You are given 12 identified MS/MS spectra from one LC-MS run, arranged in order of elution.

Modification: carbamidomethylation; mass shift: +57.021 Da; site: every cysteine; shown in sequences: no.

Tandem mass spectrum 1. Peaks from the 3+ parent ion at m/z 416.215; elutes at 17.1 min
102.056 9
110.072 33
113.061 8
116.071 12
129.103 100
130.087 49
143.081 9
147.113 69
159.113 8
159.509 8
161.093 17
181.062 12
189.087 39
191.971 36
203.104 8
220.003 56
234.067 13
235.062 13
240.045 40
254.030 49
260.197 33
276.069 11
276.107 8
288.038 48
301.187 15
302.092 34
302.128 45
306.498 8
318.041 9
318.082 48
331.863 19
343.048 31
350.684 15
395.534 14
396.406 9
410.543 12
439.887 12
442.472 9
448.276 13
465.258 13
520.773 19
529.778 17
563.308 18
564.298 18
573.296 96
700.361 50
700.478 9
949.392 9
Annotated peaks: [(147.113, "y1+"), (260.197, "y2+"), (448.276, "y4+"), (563.308, "y5+"), (700.361, "y6+"), (350.684, "y6++"), (465.258, "y8++"), (529.778, "y9++"), (573.296, "y10++"), (189.087, "b2+"), (129.103, "y1-H2O+"), (130.087, "y1-NH3+"), (520.773, "y9-H2O++"), (564.298, "y10-H2O++"), (161.093, "a2+"), (410.543, "parent-NH3+++"), (102.056, "immonium E"), (110.072, "immonium H")]
Peptide call: TSETKHDTSLK [99%]
Formula: C51H87N15O21; Matched intensity: 50%

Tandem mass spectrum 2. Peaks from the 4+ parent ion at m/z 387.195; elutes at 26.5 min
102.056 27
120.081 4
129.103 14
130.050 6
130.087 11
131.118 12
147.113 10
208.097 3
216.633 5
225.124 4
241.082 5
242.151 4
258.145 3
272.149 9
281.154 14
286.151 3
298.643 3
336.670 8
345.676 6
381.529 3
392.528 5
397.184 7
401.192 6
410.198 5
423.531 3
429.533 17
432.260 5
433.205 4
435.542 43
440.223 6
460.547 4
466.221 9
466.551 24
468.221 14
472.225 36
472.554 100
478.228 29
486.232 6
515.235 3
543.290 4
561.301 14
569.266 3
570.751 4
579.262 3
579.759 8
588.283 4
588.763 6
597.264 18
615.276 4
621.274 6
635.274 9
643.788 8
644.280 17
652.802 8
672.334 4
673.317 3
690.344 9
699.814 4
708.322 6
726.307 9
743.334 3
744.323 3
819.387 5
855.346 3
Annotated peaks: [(147.113, "y1+"), (432.260, "y3+"), (216.633, "y3++"), (561.301, "y4+"), (281.154, "y4++"), (690.344, "y5+"), (345.676, "y5++"), (819.387, "y6+"), (410.198, "y6++"), (588.283, "y9++"), (392.528, "y9+++"), (435.542, "y10+++"), (478.228, "y11+++"), (242.151, "b2+"), (129.103, "y1-H2O+"), (130.087, "y1-NH3+"), (258.145, "y2-H2O+"), (543.290, "y4-H2O+"), (272.149, "y4-H2O++"), (672.334, "y5-H2O+"), (673.317, "y5-NH3+"), (336.670, "y5-H2O++"), (401.192, "y6-H2O++"), (708.322, "y11-NH3++"), (225.124, "b2-NH3+"), (486.232, "int ERAE"), (102.056, "immonium E")]
Peptide call: LQERAEEEEREK [99%]
Formula: C62H104N20O26; Matched intensity: 41%

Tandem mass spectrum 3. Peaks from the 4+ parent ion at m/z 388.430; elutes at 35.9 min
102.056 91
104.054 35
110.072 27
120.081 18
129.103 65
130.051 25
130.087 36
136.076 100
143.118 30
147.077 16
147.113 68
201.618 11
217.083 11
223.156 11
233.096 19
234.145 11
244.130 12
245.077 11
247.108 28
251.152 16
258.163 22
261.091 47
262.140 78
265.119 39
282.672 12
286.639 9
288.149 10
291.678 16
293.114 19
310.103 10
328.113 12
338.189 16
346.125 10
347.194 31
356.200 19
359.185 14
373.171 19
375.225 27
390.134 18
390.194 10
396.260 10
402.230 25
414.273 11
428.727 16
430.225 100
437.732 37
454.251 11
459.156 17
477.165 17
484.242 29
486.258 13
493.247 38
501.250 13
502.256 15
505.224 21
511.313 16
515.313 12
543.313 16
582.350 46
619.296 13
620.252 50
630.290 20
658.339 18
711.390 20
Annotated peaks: [(147.113, "y1+"), (511.313, "y4+"), (582.350, "y5+"), (291.678, "y5++"), (711.390, "y6+"), (356.200, "y6++"), (437.732, "y7++"), (502.256, "y8++"), (261.091, "b2+"), (390.134, "b3+"), (477.165, "b4+"), (129.103, "y1-H2O+"), (130.087, "y1-NH3+"), (347.194, "y6-H2O++"), (428.727, "y7-H2O++"), (493.247, "y8-H2O++"), (459.156, "b4-H2O+"), (233.096, "a2+"), (328.113, "int EES-H2O"), (346.125, "int EES"), (102.056, "immonium E"), (104.054, "immonium M"), (110.072, "immonium H"), (136.076, "immonium Y")]
Peptide call: MEESAEYEAARHK [99%]
Formula: C64H99N19O24S; Matched intensity: 49%

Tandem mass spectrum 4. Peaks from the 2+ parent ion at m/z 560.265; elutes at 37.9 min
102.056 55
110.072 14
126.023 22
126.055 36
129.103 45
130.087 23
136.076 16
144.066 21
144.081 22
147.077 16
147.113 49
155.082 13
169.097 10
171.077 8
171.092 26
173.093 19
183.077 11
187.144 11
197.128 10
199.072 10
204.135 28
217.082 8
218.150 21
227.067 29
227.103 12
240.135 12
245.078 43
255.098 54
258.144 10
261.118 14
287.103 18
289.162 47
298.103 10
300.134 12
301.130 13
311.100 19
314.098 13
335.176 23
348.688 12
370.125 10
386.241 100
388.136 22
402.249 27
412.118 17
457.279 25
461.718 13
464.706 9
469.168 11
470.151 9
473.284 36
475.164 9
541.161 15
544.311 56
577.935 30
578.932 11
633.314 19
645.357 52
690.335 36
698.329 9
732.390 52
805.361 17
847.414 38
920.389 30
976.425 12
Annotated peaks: [(147.113, "y1+"), (218.150, "y2+"), (386.241, "y4+"), (457.279, "y5+"), (544.311, "y6+"), (645.357, "y7+"), (732.390, "y8+"), (129.103, "y1-H2O+"), (130.087, "y1-NH3+"), (240.135, "int APA"), (102.056, "immonium E")]
Peptide call: (carb)-TENSTSAPAAK [90%]
Formula: C44H74N14O20; Matched intensity: 33%

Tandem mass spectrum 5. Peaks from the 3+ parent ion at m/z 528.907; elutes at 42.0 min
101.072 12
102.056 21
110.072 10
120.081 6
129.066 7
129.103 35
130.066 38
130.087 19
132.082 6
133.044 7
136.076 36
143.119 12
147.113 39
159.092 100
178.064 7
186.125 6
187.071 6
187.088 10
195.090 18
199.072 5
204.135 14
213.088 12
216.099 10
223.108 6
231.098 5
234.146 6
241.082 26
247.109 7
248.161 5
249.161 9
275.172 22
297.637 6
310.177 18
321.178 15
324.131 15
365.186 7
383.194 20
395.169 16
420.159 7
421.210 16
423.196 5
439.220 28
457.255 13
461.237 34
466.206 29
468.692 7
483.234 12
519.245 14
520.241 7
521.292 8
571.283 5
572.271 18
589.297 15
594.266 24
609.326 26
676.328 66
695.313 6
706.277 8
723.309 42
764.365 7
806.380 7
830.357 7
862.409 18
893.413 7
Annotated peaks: [(147.113, "y1+"), (204.135, "y2+"), (275.172, "y3+"), (461.237, "y5+"), (589.297, "y6+"), (676.328, "y7+"), (862.409, "y8+"), (195.090, "b2+"), (324.131, "b3+"), (395.169, "b4+"), (466.206, "b5+"), (594.266, "b6+"), (297.637, "b6++"), (723.309, "b7+"), (129.103, "y1-H2O+"), (130.087, "y1-NH3+"), (186.125, "y2-H2O+"), (571.283, "y6-H2O+"), (572.271, "y6-NH3+"), (423.196, "y8-NH3++"), (706.277, "b7-NH3+"), (695.313, "a7+"), (129.066, "int AG"), (187.071, "int GE"), (216.099, "int SQ"), (101.072, "immonium Q"), (102.056, "immonium E"), (110.072, "immonium H"), (159.092, "immonium W")]
Peptide call: GHEAAQEWSQGEAGK [99%]
Formula: C66H97N21O25; Matched intensity: 59%

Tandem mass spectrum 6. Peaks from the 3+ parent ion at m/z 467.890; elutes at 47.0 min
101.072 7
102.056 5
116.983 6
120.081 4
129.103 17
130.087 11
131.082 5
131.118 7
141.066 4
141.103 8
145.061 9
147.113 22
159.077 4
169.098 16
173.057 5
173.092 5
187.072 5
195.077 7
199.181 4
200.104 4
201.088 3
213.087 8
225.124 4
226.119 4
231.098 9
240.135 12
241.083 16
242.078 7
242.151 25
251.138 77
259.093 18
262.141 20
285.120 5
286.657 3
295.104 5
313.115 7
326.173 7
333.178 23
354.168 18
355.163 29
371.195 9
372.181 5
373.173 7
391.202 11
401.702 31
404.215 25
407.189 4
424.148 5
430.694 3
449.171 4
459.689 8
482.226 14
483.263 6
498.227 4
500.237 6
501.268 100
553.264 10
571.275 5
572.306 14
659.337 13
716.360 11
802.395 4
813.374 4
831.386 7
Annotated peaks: [(147.113, "y1+"), (262.141, "y2+"), (333.178, "y3+"), (404.215, "y4+"), (501.268, "y5+"), (251.138, "y5++"), (572.306, "y6+"), (286.657, "y6++"), (659.337, "y7+"), (716.360, "y8+"), (831.386, "y9+"), (259.093, "b2+"), (372.181, "b3+"), (500.237, "b4+"), (571.275, "b5+"), (129.103, "y1-H2O+"), (130.087, "y1-NH3+"), (813.374, "y9-H2O+"), (407.189, "y9-H2O++"), (241.083, "b2-H2O+"), (354.168, "b3-H2O+"), (482.226, "b4-H2O+"), (553.264, "b5-H2O+"), (102.056, "a1+"), (231.098, "a2+"), (131.082, "int SA-CO"), (141.066, "int SA-H2O"), (141.103, "int AP-CO"), (145.061, "int GS"), (159.077, "int SA"), (169.098, "int AP"), (173.057, "int N(deam)G"), (187.072, "int AN(deam)"), (200.104, "int QA"), (240.135, "int APA"), (242.151, "int LQ"), (355.163, "int PAAD"), (371.195, "int ELQ"), (101.072, "immonium Q")]
Peptide call: EELQAN(deam)GSAPAADK [99%]
Formula: C57H92N16O25; Matched intensity: 78%

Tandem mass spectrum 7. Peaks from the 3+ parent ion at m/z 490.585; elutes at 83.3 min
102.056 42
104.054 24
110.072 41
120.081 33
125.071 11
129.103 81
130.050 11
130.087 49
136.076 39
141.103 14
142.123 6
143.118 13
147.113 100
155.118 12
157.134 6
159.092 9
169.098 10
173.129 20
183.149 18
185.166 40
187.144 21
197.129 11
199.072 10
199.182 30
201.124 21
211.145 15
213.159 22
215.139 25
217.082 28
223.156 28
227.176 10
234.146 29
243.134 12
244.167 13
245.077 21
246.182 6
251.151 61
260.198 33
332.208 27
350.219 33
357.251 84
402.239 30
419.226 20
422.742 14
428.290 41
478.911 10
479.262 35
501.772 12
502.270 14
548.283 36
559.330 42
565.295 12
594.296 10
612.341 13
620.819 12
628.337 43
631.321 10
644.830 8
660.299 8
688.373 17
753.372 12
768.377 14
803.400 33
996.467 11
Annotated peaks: [(147.113, "y1+"), (260.198, "y2+"), (357.251, "y3+"), (428.290, "y4+"), (559.330, "y5+"), (688.373, "y6+"), (803.400, "y7+"), (251.151, "b2+"), (350.219, "b3+"), (479.262, "b4+"), (129.103, "y1-H2O+"), (130.087, "y1-NH3+"), (332.208, "b3-H2O+"), (548.283, "b5-H2O+"), (223.156, "a2+"), (141.103, "int AP-CO"), (169.098, "int AP"), (183.149, "int PL-CO"), (185.166, "int LV-CO"), (199.072, "int ES-H2O"), (211.145, "int PL"), (213.159, "int LV"), (217.082, "int ES"), (245.077, "int N(deam)E"), (102.056, "immonium E"), (104.054, "immonium M"), (110.072, "immonium H")]
Peptide call: HLVESTN(deam)EMAPLK [99%]
Formula: C63H104N16O22S; Matched intensity: 63%

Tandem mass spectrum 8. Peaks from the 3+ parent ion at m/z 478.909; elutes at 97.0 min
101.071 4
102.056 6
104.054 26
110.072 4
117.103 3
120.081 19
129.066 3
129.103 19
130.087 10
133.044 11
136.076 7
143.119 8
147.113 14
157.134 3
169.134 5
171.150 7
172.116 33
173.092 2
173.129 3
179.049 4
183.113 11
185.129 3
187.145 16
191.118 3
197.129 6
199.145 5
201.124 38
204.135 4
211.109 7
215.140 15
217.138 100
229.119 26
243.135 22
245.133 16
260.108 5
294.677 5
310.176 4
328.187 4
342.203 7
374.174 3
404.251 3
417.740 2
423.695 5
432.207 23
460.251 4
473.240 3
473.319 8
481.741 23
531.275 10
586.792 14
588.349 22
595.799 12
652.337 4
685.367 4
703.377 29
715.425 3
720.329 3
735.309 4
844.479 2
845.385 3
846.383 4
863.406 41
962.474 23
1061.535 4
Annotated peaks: [(147.113, "y1+"), (204.135, "y2+"), (473.319, "y4+"), (588.349, "y5+"), (294.677, "y5++"), (703.377, "y6+"), (863.406, "y7+"), (432.207, "y7++"), (962.474, "y8+"), (481.741, "y8++"), (1061.535, "y9+"), (531.275, "y9++"), (595.799, "y10++"), (652.337, "y11++"), (245.133, "b2+"), (374.174, "b3+"), (473.240, "b4+"), (129.103, "y1-H2O+"), (130.087, "y1-NH3+"), (685.367, "y6-H2O+"), (846.383, "y7-NH3+"), (423.695, "y7-NH3++"), (586.792, "y10-H2O++"), (217.138, "a2+"), (171.150, "int VV-CO"), (199.145, "int VV"), (201.124, "int EV-CO"), (211.109, "int EV-H2O"), (215.140, "int IE-CO"), (229.119, "int EV"), (243.135, "int IE"), (260.108, "int VC"), (310.176, "int EVV-H2O"), (328.187, "int EVV"), (342.203, "int IEV"), (102.056, "immonium E"), (104.054, "immonium M"), (133.044, "immonium C(cam)")]
Peptide call: MIEVVCN(deam)DRLGK [99%]
Formula: C59H103N17O20S2; Matched intensity: 78%

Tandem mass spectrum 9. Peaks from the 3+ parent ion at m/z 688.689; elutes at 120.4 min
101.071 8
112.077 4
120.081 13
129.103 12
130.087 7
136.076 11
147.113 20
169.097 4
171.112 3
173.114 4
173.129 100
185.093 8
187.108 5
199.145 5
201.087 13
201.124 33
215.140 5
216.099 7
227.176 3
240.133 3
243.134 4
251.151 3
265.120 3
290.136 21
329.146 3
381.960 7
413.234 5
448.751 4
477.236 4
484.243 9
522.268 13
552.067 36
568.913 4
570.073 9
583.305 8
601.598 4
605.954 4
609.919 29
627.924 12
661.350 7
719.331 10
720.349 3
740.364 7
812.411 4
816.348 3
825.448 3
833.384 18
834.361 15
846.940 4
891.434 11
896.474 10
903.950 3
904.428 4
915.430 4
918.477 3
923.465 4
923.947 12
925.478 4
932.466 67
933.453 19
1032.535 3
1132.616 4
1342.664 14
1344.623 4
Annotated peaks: [(147.113, "y1+"), (477.236, "y4+"), (719.331, "y7+"), (833.384, "y8+"), (1342.664, "y13+"), (740.364, "y14++"), (903.950, "y17++"), (932.466, "y18++"), (201.124, "b2+"), (1132.616, "b11+"), (129.103, "y1-H2O+"), (130.087, "y1-NH3+"), (816.348, "y8-NH3+"), (915.430, "y9-NH3+"), (923.465, "y18-H2O++"), (923.947, "y18-NH3++"), (240.133, "b3-H2O+"), (173.129, "a2+"), (171.112, "int LG"), (199.145, "int VV"), (216.099, "int QS"), (251.151, "int IH"), (101.071, "immonium Q")]
Peptide call: SLGN(deam)VIHPDVVVNGGQDQSK [90%]
Formula: C87H142N26O32; Matched intensity: 51%

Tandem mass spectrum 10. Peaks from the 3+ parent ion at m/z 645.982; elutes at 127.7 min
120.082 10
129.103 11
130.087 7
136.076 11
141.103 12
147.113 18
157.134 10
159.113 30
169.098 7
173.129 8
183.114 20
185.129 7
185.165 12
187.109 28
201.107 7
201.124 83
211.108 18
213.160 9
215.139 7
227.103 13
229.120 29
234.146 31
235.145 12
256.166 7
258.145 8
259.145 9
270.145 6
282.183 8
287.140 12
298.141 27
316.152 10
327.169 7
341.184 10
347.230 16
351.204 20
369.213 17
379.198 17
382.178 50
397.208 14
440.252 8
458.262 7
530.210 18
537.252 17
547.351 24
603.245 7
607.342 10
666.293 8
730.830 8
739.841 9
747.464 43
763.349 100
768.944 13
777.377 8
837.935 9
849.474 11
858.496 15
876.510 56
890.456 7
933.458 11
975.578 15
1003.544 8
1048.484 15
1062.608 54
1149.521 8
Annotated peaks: [(147.113, "y1+"), (234.146, "y2+"), (537.252, "y5+"), (666.293, "y6+"), (763.349, "y7+"), (382.178, "y7++"), (933.458, "y9+"), (1048.484, "y10+"), (1149.521, "y11+"), (739.841, "y14++"), (187.109, "b2+"), (458.262, "b5+"), (129.103, "y1-H2O+"), (130.087, "y1-NH3+"), (730.830, "y14-H2O++"), (169.098, "b2-H2O+"), (282.183, "b3-H2O+"), (369.213, "b4-H2O+"), (440.252, "b5-H2O+"), (159.113, "a2+"), (397.208, "int GLPE"), (530.210, "int PESTD"), (603.245, "int PMTTN(deam)G")]
Peptide call: VSLSAPMTTN(deam)GLPESTDSK [99%]
Formula: C80H134N20O33S; Matched intensity: 39%
Further peaks fit a co-eluting peptide: EVSVETVSILSK (2+), giving b2+ 229.120, b3+ 316.152, y3+ 347.230, y7+ 747.464, y8+ 876.510, y9+ 975.578, y10+ 1062.608

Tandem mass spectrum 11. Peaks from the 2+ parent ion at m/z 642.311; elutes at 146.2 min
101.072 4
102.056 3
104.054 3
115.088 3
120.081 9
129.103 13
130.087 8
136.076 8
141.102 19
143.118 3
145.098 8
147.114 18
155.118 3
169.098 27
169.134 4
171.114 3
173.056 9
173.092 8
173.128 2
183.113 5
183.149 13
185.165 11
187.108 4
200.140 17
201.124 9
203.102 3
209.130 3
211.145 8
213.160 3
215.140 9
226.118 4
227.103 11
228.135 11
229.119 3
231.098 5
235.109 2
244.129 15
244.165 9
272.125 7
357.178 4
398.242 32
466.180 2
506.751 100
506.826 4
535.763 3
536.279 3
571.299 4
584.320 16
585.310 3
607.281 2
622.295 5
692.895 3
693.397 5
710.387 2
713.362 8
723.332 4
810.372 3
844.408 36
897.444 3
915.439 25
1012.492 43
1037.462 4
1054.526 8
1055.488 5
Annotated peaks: [(147.114, "y1+"), (244.165, "y2+"), (398.242, "y4+"), (584.320, "y5+"), (713.362, "y6+"), (844.408, "y7+"), (915.439, "y8+"), (1012.492, "y9+"), (506.751, "y9++"), (173.056, "b2+"), (272.125, "b3+"), (129.103, "y1-H2O+"), (130.087, "y1-NH3+"), (244.129, "a3+"), (141.102, "int PA-CO"), (169.098, "int PA"), (102.056, "immonium E"), (104.054, "immonium M")]
Peptide call: DGVPAMEWPGPK [99%]
Formula: C58H86N14O17S; Matched intensity: 62%

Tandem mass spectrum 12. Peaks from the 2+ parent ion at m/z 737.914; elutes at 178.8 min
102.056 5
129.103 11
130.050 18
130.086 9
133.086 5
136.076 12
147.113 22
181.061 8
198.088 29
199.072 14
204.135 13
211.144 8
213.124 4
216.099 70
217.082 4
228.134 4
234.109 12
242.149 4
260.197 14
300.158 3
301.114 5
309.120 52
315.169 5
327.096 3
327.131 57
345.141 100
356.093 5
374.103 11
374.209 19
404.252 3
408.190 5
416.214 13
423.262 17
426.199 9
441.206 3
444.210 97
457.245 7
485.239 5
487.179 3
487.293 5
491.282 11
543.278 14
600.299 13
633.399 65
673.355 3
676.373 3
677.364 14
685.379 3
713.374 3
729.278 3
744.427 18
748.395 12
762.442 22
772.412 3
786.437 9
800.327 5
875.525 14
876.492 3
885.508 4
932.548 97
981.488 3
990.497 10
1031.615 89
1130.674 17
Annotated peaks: [(147.113, "y1+"), (260.197, "y2+"), (423.262, "y3+"), (633.399, "y5+"), (762.442, "y6+"), (875.525, "y7+"), (932.548, "y8+"), (1031.615, "y9+"), (1130.674, "y10+"), (130.050, "b1+"), (217.082, "b2+"), (345.141, "b3+"), (444.210, "b4+"), (543.278, "b5+"), (600.299, "b6+"), (129.103, "y1-H2O+"), (130.086, "y1-NH3+"), (744.427, "y6-H2O+"), (199.072, "b2-H2O+"), (327.131, "b3-H2O+"), (426.199, "b4-H2O+"), (102.056, "a1+"), (416.214, "a4+"), (198.088, "int SQ-H2O"), (211.144, "int PL"), (216.099, "int SQ"), (228.134, "int QV"), (300.158, "int GIE"), (315.169, "int SQV"), (374.209, "int PLY"), (487.293, "int PLYI"), (136.076, "immonium Y")]
Peptide call: (ac)-SSQVVGIEPLYIK [99%]
Formula: C68H111N15O21; Matched intensity: 79%

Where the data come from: Organism of origin: Homo sapiens. Conditions of this sample: material: colorectal tissue, microdissected cells (FFPE); clinical group: adenoma. For digestion, trypsin was used. Fragmented using HCD.